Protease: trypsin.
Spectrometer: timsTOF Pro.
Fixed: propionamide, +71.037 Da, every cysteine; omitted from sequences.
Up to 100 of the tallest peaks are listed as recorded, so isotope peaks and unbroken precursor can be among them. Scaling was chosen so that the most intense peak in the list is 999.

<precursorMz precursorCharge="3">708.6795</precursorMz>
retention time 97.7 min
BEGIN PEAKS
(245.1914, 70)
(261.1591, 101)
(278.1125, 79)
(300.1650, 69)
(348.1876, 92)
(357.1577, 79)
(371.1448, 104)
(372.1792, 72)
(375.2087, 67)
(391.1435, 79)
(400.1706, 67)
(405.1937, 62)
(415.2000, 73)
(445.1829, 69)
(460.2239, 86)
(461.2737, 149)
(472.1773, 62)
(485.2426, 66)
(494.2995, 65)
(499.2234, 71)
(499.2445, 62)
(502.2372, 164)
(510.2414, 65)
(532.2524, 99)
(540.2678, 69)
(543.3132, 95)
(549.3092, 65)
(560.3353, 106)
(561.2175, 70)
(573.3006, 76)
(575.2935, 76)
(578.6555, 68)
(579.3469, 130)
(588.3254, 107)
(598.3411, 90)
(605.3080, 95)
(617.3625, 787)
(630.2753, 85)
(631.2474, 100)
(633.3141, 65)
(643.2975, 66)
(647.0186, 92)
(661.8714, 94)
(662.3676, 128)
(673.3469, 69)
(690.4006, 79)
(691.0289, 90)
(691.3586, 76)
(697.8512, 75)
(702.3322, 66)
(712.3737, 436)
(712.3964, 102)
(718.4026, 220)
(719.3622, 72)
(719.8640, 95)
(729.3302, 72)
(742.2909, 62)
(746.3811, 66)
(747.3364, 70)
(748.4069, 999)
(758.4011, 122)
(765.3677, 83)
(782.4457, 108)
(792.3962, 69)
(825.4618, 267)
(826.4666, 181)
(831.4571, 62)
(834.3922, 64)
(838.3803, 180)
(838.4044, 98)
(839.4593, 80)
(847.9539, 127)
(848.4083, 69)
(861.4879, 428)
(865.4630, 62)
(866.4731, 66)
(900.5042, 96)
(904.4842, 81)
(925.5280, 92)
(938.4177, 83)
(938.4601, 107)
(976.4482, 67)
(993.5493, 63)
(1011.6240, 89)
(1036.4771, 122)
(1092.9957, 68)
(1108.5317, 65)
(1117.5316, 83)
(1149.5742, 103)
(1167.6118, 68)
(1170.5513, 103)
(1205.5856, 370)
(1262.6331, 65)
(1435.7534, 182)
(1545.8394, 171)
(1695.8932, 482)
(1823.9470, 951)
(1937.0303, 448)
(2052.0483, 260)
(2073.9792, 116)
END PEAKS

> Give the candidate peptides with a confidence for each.
FAWVEADGVNCIMGVLSNK - almost certain, 99%

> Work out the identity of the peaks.
y2: 261.1591
y3: 348.1876
y4: 461.2737
y5: 560.3353
y6: 617.3625
y7: 748.4069
y8: 861.4879
y10: 1149.5742
y10^2+: 575.2935
y14^2+: 746.3811
b3: 405.1937
b5: 633.3141
y5-NH3: 543.3132
y13-NH3^2+: 702.3322
a5: 605.3080
internal WVE: 415.2000

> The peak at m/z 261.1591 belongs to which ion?
The signal at m/z 261.1591 corresponds to y2, namely the last 2 residues (NK), charge 1+.